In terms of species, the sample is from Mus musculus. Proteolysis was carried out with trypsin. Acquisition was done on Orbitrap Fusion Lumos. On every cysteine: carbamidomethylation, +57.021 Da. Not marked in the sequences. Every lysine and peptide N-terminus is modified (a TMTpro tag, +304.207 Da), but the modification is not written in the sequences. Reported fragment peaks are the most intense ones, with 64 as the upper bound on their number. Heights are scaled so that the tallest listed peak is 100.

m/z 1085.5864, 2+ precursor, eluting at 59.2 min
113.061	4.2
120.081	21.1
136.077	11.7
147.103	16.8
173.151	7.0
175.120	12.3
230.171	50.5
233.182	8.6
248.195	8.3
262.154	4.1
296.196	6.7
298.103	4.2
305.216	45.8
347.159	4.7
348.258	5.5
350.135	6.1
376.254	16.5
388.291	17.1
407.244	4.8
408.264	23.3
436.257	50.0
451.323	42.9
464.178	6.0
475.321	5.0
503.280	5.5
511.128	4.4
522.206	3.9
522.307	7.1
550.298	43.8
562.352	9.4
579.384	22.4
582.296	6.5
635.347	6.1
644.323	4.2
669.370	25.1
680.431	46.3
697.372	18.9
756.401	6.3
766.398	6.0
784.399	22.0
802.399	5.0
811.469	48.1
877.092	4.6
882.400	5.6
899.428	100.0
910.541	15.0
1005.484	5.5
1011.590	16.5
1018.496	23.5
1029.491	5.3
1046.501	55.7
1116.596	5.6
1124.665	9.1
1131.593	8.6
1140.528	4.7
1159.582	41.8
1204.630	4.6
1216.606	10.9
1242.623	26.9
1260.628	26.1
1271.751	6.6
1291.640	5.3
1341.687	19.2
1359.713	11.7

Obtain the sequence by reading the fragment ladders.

Neutral precursor mass: 2169.158 Da, from m/z 1085.5864 at charge 2+.

Take water plus a proton (19.018) as the start and read the y series from the C-terminus:
y1 451.323: +432.305 = K(+304.21)
y2 579.384: +128.061 = Q
y3 680.431: +101.047 = T
y4 811.469: +131.038 = M
y5 910.541: +99.072 = V
y6 1011.590: +101.049 = T
y7 1124.665: +113.075 = L/I
y8 1271.751: +147.086 = F
From: last y ion; to: whole peptide (MH+); difference: 898.41 = a stretch of undetermined residues

b series from the N-terminal end, starting value H+ (1.007):
b1 436.257: +435.250 = M with the terminal +304.21
b2 550.298: +114.041 = N
b3 697.372: +147.074 = F
b4 784.399: +87.027 = S
b5 899.428: +115.029 = D
b6 1046.501: +147.073 = F
b7 1159.582: +113.081 = L/I
b8 1260.628: +101.046 = T
b9 1359.713: +99.085 = V

The match is the peptide MNFSDFLTVMTQK. Its calculated mass is 2169.146 Da. Note that the steps do not separate L from I.

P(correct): 0.99
Ions assigned: {"451.32": "y1", "579.38": "y2", "680.43": "y3", "811.47": "y4", "910.54": "y5", "1011.59": "y6", "1124.67": "y7", "1271.75": "y8", "436.26": "b1", "550.30": "b2", "697.37": "b3", "784.40": "b4", "899.43": "b5", "1046.50": "b6", "1159.58": "b7", "1260.63": "b8", "1359.71": "b9", "562.35": "y2-NH3", "766.40": "b4-H2O", "882.40": "b5-NH3", "1242.62": "b8-H2O", "1341.69": "b9-H2O", "408.26": "a1", "522.31": "a2", "669.37": "a3", "1131.59": "a7", "350.14": "int(FSD)", "464.18": "int(NFSD)", "120.08": "imm. F", "305.22": "tag ion"}